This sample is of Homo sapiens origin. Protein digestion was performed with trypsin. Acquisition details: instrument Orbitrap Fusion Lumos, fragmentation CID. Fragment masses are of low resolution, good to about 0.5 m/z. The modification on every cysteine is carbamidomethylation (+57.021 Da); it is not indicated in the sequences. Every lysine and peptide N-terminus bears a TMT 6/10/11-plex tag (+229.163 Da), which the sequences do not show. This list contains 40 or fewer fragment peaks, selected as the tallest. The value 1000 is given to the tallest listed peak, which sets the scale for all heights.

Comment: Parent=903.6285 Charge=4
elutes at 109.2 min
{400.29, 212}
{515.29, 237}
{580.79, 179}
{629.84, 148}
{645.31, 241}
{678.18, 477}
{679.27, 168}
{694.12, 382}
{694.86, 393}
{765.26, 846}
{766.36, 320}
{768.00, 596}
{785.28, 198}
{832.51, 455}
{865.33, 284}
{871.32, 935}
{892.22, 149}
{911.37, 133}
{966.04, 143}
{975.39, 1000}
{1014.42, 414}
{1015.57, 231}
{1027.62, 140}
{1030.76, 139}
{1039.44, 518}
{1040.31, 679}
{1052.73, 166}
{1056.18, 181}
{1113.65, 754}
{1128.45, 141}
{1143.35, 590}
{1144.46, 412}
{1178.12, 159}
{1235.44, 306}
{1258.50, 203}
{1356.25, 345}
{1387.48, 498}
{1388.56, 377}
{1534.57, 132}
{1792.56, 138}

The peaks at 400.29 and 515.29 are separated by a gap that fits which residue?
The observed gap, 115.00, agrees with the residue mass of aspartate (D), 115.03.

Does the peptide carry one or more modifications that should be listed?
Yes. Mods: phosphorylation on T4.

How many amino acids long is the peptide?
Peptide length = 27 residues.

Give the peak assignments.
* 975.39 = y16(2+)
* 765.26 = y6
* 768.00 = b10(2+) or b4
* 1143.35 = b7
* 1039.44 = y17(2+)
* 1387.48 = b9
* 678.18 = y5
* 832.51 = b11(2+)
* 1014.42 = b6
* 1144.46 = b7 M+1
* 1388.56 = b9 M+1
* 766.36 = y6 M+1
* 1235.44 = y20(2+)
* 865.33 = b5-H2O
* 645.31 = b9-H3PO4(2+)
* 515.29 = y4
* 1015.57 = b6 M+1
* 400.29 = y3
* 1258.50 = b8
* 785.28 = b5-H3PO4
* 580.79 = b8-H3PO4(2+)
* 679.27 = y5 M+1
* 966.04 = y16-H2O(2+)
* 1128.45 = y9
* 1030.76 = y17-H2O(2+) or y17-NH3(2+)
* 911.37 = y15(2+)
* 1534.57 = b10

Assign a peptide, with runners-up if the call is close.
VEET(ph)DMEDEFEQPTMSFESYLSYDQPR [0.99]

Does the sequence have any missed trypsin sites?
Missed cleavages: none.

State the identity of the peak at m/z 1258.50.
At m/z 1258.50: b8, corresponding to the first 8 residues (VEETDMED), charge 1+.